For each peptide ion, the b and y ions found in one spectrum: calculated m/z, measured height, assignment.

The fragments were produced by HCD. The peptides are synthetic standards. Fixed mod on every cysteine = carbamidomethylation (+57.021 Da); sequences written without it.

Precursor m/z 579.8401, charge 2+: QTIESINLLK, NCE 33
816.483 ... 100 = y7, 687.440 ... 85 = y6, 929.567 ... 52 = y8, 147.113 ... 37 = y1, 487.324 ... 34 = y4, 260.197 ... 33 = y2, 600.408 ... 19 = y5, 230.114 ... 18 = b2
373.281 ... 15 = y3, 1030.614 ... 12 = y9, 343.198 ... 4 = b3, 1012.567 ... 3 = b9, 786.399 ... 2 = b7, 465.287 ... 1 = y8++

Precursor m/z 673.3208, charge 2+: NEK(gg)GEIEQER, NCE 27
860.411 ... 100 = y7, 551.778 ... 48 = y8++, 486.231 ... 36 = b3, 616.299 ... 33 = y9++, 674.347 ... 23 = y5, 561.263 ... 22 = y4, 1102.549 ... 22 = y8, 803.389 ... 12 = y6
432.220 ... 11 = y3, 244.093 ... 7 = b2, 304.162 ... 6 = y2, 785.379 ... 6 = b6, 175.119 ... 5 = y1, 543.252 ... 5 = b4, 672.295 ... 5 = b5, 914.421 ... 3 = b7
1042.480 ... 1 = b8, 1171.523 ... 1 = b9

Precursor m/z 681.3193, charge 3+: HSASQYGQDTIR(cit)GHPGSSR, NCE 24
909.430 ... 100 = y17++, 697.338 ... 97 = y7, 503.257 ... 93 = y5, 770.350 ... 92 = b14++, 952.946 ... 72 = y18++, 225.098 ... 66 = b2, 349.172 ... 44 = y7++, 538.226 ... 42 = b10++
534.781 ... 31 = y10++, 873.911 ... 29 = y16++, 854.423 ... 25 = y8, 766.366 ... 24 = y14++, 427.715 ... 22 = y8++, 1075.444 ... 22 = b10, 974.396 ... 21 = b9, 684.834 ... 20 = y13++
1188.528 ... 20 = b11, 674.289 ... 19 = b6, 296.135 ... 18 = b3, 484.257 ... 18 = y9++, 640.316 ... 15 = y6, 673.310 ... 15 = b12++, 511.226 ... 8 = b5, 592.294 ... 8 = y11++
830.395 ... 6 = y15++, 967.507 ... 6 = y9, 320.662 ... 5 = y6++, 406.204 ... 5 = y4, 934.420 ... 5 = b18++, 383.167 ... 4 = b4

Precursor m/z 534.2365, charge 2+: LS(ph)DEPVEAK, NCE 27
543.314 ... 100 = y5, 218.150 ... 44 = y2, 787.383 ... 37 = y7, 954.382 ... 37 = y8, 672.356 ... 35 = y6, 347.193 ... 23 = y3, 281.090 ... 15 = b2, 147.113 ... 11 = y1
525.159 ... 7 = b4, 446.261 ... 5 = y4, 272.160 ... 3 = y5++

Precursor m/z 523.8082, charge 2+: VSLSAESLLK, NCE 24
747.425 ... 100 = y7, 860.509 ... 82 = y8, 947.541 ... 55 = y9, 187.108 ... 51 = b2, 430.758 ... 34 = y8++, 660.393 ... 32 = y6, 589.356 ... 12 = y5, 387.224 ... 7 = b4
147.113 ... 6 = y1, 460.313 ... 6 = y4, 474.274 ... 5 = y9++, 260.197 ... 4 = y2, 300.192 ... 4 = b3, 373.281 ... 1 = y3, 458.261 ... 1 = b5

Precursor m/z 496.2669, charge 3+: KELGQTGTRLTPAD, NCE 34
134.045 ... 100 = y1, 593.333 ... 77 = b11++, 302.135 ... 25 = y3, 677.378 ... 14 = b13++, 542.809 ... 11 = b10++, 205.082 ... 9 = y2, 486.267 ... 9 = b9++, 371.229 ... 7 = b3
258.145 ... 5 = b2, 641.859 ... 5 = b12++, 428.250 ... 4 = b4, 556.309 ... 4 = b5, 815.426 ... 3 = b8, 278.658 ... 2 = b5++, 329.182 ... 2 = b6++, 714.378 ... 2 = b7
773.415 ... 2 = y7, 830.437 ... 2 = y8

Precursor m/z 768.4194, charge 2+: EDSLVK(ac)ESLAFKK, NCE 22
646.385 ... 100 = y11++, 992.578 ... 89 = y8, 1091.646 ... 47 = y9, 822.472 ... 44 = y7, 544.261 ... 25 = b5, 693.429 ... 25 = y6, 147.113 ... 23 = y1, 703.898 ... 20 = y12++
422.276 ... 18 = y3, 445.193 ... 18 = b4, 275.208 ... 17 = y2, 332.109 ... 14 = b3, 493.313 ... 10 = y4, 714.367 ... 9 = b6, 1261.631 ... 8 = b11, 602.869 ... 7 = y10++
546.327 ... 6 = y9++

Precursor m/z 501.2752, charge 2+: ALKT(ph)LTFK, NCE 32
409.215 ... 100 = y6++, 147.113 ... 93 = y1, 465.757 ... 85 = y7++, 817.422 ... 81 = y6, 294.181 ... 66 = y2, 508.313 ... 59 = y4, 395.229 ... 52 = y3, 185.128 ... 49 = b2
313.223 ... 22 = b3, 689.327 ... 21 = y5, 708.369 ... 9 = b6, 930.506 ... 9 = y7, 855.438 ... 4 = b7

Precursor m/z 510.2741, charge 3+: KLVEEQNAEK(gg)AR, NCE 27
617.337 ... 100 = y4, 488.294 ... 60 = y3, 688.374 ... 46 = y5, 727.398 ... 31 = b6, 599.340 ... 28 = b5, 841.441 ... 27 = b7, 802.417 ... 26 = y6, 246.156 ... 25 = y2
341.255 ... 19 = b3, 456.743 ... 17 = b8++, 421.224 ... 16 = b7++, 344.690 ... 14 = y5++, 470.297 ... 14 = b4, 644.318 ... 12 = y10++, 175.119 ... 8 = y1, 401.712 ... 8 = y6++
912.479 ... 8 = b8, 242.186 ... 7 = b2, 700.860 ... 7 = y11++, 364.203 ... 6 = b6++, 594.784 ... 5 = y9++, 309.172 ... 4 = y4++, 244.651 ... 3 = y3++, 521.264 ... 3 = b9++
530.263 ... 3 = y8++, 642.333 ... 3 = b10++, 1041.521 ... 3 = b9, 1059.518 ... 3 = y8, 465.741 ... 2 = y7++, 930.475 ... 2 = y7

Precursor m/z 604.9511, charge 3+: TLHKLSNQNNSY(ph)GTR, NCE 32
663.250 ... 100 = y5, 777.293 ... 82 = y6, 799.857 ... 76 = y13++, 576.218 ... 58 = y4, 891.336 ... 58 = y7, 333.188 ... 41 = y3, 731.328 ... 35 = y12++, 352.198 ... 25 = b3
215.139 ... 18 = b2, 175.119 ... 14 = y1, 593.377 ... 13 = b5, 680.409 ... 11 = b6, 1333.553 ... 11 = y11, 332.129 ... 10 = y5++, 480.293 ... 9 = b4, 575.802 ... 9 = b10++
922.510 ... 9 = b8, 389.150 ... 8 = y6++, 794.452 ... 8 = b7, 276.167 ... 7 = y2, 461.759 ... 7 = b8++, 1220.469 ... 7 = y10, 518.780 ... 6 = b9++, 397.730 ... 5 = b7++
340.708 ... 3 = b6++

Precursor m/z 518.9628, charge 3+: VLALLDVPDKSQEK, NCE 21
671.864 ... 100 = y12++, 213.160 ... 42 = b2, 636.346 ... 15 = y11++, 579.804 ... 13 = y10++, 728.406 ... 13 = y13++, 284.197 ... 9 = b3, 465.748 ... 7 = y8++, 523.262 ... 4 = y9++
397.281 ... 2 = b4, 416.214 ... 2 = y7++, 831.421 ... 2 = y7